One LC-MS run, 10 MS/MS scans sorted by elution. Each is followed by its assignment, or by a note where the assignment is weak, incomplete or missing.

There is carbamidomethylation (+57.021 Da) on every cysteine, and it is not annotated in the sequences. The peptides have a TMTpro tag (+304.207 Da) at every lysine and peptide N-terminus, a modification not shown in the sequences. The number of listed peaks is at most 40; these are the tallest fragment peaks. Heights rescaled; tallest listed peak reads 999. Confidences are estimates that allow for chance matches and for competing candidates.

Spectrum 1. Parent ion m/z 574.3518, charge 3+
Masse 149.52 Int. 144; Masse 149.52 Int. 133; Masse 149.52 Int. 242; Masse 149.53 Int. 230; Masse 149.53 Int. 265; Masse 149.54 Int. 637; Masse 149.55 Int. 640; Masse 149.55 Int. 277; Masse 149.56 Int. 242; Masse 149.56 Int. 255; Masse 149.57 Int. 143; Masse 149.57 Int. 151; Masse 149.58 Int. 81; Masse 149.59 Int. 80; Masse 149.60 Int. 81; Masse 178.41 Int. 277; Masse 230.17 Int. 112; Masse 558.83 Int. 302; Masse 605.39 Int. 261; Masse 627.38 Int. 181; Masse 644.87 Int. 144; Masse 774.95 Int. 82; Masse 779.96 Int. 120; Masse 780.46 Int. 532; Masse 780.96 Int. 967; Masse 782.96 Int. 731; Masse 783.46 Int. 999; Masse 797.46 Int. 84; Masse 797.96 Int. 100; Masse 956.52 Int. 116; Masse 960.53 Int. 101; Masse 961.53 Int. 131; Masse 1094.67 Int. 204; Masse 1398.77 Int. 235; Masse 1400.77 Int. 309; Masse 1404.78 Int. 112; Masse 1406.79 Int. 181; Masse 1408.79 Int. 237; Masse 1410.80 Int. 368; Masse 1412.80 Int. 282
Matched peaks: no ion series assigned
Assignment: no peptide assigned
Observed mass: 1720.034 Da

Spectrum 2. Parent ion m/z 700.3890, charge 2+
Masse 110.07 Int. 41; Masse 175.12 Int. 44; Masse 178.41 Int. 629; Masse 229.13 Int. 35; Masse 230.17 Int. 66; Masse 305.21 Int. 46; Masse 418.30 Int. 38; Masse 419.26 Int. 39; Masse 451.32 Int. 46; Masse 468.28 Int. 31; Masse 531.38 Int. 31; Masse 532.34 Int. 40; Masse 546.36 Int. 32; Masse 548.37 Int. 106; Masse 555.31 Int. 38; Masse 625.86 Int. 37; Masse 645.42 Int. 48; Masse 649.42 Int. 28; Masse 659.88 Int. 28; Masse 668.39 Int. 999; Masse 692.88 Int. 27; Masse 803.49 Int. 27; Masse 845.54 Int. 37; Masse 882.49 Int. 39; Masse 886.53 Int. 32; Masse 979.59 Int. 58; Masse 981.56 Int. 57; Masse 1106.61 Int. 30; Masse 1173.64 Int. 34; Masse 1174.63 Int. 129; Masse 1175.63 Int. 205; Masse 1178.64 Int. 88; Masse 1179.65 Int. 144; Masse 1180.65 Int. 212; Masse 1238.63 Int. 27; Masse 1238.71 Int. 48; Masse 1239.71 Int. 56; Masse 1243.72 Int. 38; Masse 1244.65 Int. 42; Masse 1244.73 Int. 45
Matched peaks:
175.12 y1
419.26 b1
532.34 b2
645.42 b3
803.49 b5
886.53 b6-CH4SO
668.39 p-CH4SO^2+
305.21 tag ion
Assignment: NLITGM(+15.99)FQR
Conf.: 0.70
Other candidates: -
Observed mass: 1398.763 Da

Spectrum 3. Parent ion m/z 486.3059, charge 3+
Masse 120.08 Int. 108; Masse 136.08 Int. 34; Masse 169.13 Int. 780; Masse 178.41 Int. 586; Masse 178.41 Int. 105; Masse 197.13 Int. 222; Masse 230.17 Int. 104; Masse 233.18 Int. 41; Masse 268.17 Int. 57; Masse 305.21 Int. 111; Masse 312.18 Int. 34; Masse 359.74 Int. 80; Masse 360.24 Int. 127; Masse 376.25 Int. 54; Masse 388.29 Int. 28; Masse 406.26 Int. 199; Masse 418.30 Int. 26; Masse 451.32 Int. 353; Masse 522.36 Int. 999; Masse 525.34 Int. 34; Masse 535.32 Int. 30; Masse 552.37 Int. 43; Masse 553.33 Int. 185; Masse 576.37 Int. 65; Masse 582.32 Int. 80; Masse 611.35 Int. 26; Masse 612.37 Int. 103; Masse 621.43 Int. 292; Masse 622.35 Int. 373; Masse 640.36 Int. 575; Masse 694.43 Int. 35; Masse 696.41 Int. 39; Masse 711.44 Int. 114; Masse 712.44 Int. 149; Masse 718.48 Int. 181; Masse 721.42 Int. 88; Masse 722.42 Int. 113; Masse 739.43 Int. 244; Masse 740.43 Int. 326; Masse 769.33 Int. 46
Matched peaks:
451.32 y1
522.36 y2
621.43 y3
718.48 y4
359.74 y4^2+
406.26 b1
553.33 b2
640.36 b3
739.43 b4
535.32 b2-H2O
622.35 b3-H2O
721.42 b4-H2O
525.34 a2
612.37 a3
711.44 a4
169.13 internal VP-CO
197.13 internal VP
268.17 internal PVA
120.08 imm(F)
305.21 tag ion
Assignment: TFSVPVAK
Conf.: 0.99
Other candidates: -
Elemental formula: C56[13C]14H115N11[15N]4O17
Mass error: +0.8 ppm
Share of listed intensity explained: 71%
Observed mass: 1455.896 Da
Termini: one end was not made by the enzyme

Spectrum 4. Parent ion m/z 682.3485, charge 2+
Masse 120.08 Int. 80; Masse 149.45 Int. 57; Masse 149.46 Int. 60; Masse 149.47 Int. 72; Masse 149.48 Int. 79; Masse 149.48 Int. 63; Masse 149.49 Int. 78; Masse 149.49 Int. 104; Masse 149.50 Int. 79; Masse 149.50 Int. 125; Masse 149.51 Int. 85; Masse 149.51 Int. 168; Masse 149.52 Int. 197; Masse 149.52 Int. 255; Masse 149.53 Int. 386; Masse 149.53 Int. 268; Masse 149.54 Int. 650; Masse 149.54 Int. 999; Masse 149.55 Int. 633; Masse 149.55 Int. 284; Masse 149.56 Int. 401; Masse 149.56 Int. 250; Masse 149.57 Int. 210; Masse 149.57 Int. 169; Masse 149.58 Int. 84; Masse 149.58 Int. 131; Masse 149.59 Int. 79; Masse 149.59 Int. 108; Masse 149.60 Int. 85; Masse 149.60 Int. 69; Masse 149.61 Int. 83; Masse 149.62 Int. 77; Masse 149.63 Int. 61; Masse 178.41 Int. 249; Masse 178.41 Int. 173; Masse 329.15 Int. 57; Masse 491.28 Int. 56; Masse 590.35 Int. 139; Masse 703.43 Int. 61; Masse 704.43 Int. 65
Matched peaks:
329.15 y2
491.28 b2
590.35 b3
703.43 b4
120.08 imm(F)
Assignment: DAVLQGM(+15.99)FY
Conf.: 0.45
Other candidates: -
Observed mass: 1362.682 Da

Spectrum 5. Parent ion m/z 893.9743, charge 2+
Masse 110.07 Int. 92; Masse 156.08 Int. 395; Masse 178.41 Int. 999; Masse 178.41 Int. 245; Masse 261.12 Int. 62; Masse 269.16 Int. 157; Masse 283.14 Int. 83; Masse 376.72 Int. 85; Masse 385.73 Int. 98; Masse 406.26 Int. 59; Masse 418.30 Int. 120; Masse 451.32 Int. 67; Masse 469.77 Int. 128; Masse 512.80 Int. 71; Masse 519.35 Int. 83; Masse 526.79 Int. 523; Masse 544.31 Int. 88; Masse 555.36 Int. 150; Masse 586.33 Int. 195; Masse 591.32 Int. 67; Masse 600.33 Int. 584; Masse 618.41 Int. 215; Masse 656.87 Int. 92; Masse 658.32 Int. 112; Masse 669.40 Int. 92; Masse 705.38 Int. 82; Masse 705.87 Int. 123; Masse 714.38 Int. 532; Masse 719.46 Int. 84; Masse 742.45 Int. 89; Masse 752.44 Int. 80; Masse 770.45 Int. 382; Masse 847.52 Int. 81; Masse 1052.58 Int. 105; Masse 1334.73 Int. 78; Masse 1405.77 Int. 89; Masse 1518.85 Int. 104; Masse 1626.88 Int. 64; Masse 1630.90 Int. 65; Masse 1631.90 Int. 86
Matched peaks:
261.12 y4
418.30 b1
555.36 b2
669.40 b4
770.45 b5
1052.58 b8
526.79 b8^2+
600.33 b9^2+
656.87 b10^2+
714.38 b11^2+
752.44 b5-H2O
591.32 b9-H2O^2+
705.38 b11-H2O^2+
705.87 b11-NH3^2+
742.45 a5
283.14 internal PAN
658.32 internal PANFLD
110.07 imm(H)
Assignment: LHGGTPANFLDVGGGA
Conf.: 0.99
Other candidates: -
Elemental formula: C73[13C]7H124N20[15N]2O24
Mass error: +0.3 ppm
Share of listed intensity explained: 49%
Observed mass: 1785.934 Da
Termini: one end was not made by the enzyme

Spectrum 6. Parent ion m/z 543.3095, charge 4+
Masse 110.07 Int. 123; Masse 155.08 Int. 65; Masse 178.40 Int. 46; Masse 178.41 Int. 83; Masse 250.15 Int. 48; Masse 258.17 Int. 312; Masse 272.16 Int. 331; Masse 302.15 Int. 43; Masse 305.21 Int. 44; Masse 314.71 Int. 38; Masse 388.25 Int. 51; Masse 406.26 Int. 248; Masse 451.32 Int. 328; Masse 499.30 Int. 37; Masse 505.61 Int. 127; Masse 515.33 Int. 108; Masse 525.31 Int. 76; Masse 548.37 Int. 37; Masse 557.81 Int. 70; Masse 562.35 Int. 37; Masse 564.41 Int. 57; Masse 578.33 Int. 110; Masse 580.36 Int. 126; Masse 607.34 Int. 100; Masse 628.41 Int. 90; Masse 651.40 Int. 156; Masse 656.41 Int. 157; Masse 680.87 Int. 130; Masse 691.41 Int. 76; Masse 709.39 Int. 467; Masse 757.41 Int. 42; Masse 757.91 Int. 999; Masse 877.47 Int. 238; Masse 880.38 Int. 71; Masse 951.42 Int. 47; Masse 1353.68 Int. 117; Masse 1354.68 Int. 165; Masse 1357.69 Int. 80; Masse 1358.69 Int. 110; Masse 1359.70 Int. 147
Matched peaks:
451.32 y1
564.41 y2
557.81 y7^2+
607.34 y8^2+
680.87 y9^2+
709.39 y10^2+
757.91 y11^2+
406.26 b1
272.16 b2^2+
656.41 b3
525.31 b2-H2O
515.33 a2
628.41 a3
155.08 internal PG
302.15 internal PGF
110.07 imm(H)
305.21 tag ion
Assignment: THLPGFVEQAEALK and a sodium ion in place of a proton (+21.982 Da), position not fixed by the fragments
Conf.: 0.90
Other candidates: -
Observed mass: 2169.209 Da

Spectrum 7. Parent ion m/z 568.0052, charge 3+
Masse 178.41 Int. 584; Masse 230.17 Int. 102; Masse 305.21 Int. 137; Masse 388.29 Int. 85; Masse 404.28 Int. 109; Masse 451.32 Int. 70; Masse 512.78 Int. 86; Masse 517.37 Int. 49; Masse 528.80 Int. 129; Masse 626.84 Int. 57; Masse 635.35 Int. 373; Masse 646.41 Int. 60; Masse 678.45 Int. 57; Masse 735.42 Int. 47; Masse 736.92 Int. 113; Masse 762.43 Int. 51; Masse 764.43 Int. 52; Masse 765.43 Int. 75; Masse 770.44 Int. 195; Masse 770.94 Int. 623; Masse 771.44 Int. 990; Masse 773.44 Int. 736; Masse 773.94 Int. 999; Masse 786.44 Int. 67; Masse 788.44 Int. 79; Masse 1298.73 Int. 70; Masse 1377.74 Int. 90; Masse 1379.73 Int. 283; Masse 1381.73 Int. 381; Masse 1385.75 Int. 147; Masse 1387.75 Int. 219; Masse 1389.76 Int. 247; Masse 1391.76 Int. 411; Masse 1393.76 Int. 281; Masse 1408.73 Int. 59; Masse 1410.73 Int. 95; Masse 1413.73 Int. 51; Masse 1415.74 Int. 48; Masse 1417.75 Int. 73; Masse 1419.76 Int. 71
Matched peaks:
451.32 y1
678.45 y3
528.80 y6^2+
1298.73 y8
404.28 b1
517.37 b2
646.41 b3
305.21 tag ion
Assignment: VLENIELNK with a sodium ion in place of a proton (+21.982 Da); the site is not settled
Conf.: 0.40
Other candidates: -
Observed mass: 1700.994 Da

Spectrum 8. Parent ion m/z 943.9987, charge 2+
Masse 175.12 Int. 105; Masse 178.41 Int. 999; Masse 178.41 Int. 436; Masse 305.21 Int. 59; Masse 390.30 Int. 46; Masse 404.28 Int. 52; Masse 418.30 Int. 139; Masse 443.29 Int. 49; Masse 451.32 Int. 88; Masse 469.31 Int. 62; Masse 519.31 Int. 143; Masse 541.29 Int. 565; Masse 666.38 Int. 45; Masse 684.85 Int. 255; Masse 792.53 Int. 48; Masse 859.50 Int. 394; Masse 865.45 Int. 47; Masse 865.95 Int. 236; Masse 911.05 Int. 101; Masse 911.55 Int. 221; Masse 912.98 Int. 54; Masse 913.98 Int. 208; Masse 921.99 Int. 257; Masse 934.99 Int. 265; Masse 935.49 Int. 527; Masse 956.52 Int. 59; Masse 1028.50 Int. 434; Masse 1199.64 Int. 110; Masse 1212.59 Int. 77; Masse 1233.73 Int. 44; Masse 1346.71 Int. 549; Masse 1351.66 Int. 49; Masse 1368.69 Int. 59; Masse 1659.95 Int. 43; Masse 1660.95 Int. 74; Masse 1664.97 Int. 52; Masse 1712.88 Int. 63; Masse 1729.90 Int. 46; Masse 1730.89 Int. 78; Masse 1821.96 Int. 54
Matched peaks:
175.12 y1
859.50 y8
1199.64 y11
1346.71 y12
404.28 b1
541.29 b2
1028.50 b6
1712.88 b13
956.52 y9-H2O
934.99 p-H2O^2+
935.49 p-NH3^2+
305.21 tag ion
Assignment: VDFPQDQLTALTGR and a sodium ion in place of a proton (+21.982 Da), position not fixed by the fragments
Conf.: 0.40
Other candidates: -
Observed mass: 1885.983 Da

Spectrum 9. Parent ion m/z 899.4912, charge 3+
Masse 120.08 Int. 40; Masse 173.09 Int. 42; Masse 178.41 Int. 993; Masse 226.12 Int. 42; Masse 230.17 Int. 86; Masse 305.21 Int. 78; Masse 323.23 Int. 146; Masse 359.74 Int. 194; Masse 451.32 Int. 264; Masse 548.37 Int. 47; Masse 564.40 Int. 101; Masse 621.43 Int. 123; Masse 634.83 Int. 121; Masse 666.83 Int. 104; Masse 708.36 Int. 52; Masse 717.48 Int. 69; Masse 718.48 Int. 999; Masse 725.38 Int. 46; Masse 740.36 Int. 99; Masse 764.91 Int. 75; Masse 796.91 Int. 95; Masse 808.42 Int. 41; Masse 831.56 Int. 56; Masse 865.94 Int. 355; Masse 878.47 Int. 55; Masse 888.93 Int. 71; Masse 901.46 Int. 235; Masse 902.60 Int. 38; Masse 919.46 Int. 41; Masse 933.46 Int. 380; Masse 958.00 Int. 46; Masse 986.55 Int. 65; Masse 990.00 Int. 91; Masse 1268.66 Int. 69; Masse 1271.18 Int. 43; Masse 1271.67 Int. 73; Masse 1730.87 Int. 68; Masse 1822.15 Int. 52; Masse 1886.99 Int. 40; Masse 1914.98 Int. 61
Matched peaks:
451.32 y1
564.40 y2
621.43 y3
718.48 y4
359.74 y4^2+
831.56 y5
902.60 y6
666.83 b9^2+
740.36 b10^2+
796.91 b11^2+
933.46 b14^2+
990.00 b15^2+
1268.66 b9-CH4SO
1730.87 b13-CH4SO
888.93 b13-H2O^2+
1914.98 b15-CH4SO
120.08 imm(F)
305.21 tag ion
Assignment: QRPPSEM(+15.99)ADFLSDAIPGLK
Conf.: 0.95
Other candidates: -
Elemental formula: C107[13C]14H196N26[15N]4O36S
Mass error: +0.6 ppm
Share of listed intensity explained: 51%
Observed mass: 2695.452 Da
Termini: one end was not made by the enzyme

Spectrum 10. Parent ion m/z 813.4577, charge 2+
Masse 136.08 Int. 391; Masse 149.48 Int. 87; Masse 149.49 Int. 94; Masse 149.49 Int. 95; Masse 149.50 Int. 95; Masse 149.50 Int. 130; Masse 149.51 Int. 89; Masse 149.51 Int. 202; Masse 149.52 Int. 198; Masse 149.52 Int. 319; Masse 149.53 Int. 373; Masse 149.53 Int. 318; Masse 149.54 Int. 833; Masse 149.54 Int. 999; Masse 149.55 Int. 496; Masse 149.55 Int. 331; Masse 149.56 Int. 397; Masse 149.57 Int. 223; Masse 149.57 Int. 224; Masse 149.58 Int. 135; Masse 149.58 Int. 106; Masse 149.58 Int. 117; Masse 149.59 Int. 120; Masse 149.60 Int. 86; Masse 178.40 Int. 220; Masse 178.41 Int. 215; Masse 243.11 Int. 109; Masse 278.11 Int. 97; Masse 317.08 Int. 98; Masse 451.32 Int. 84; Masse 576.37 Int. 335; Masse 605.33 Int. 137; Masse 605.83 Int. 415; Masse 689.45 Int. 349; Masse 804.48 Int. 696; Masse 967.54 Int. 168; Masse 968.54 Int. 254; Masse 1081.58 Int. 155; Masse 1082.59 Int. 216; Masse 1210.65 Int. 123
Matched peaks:
576.37 b3
689.45 b4
804.48 b5
967.54 b6
1081.58 b7
136.08 imm(Y)
Assignment: TGLIDYNQLALT
Conf.: 0.80
Other candidates: -
Observed mass: 1624.901 Da

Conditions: The sample originates from Homo sapiens. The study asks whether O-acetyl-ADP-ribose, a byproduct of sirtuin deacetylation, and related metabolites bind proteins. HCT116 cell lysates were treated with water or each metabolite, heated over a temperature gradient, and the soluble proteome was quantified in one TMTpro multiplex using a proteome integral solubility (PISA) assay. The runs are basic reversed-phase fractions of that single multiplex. Conditions of this sample: strain: HCT116; material: cell lysate; extract: soluble fraction after 48-58 °C heat gradient; multiplexed treatments: water control, O-acetyl-ADP-ribose, ADP-ribose, nicotinamide, NAD, AMP (1 mM each). Proteins were cut into peptides with trypsin. The fragmentation method was HCD, and the measurements were made on Orbitrap Fusion Lumos.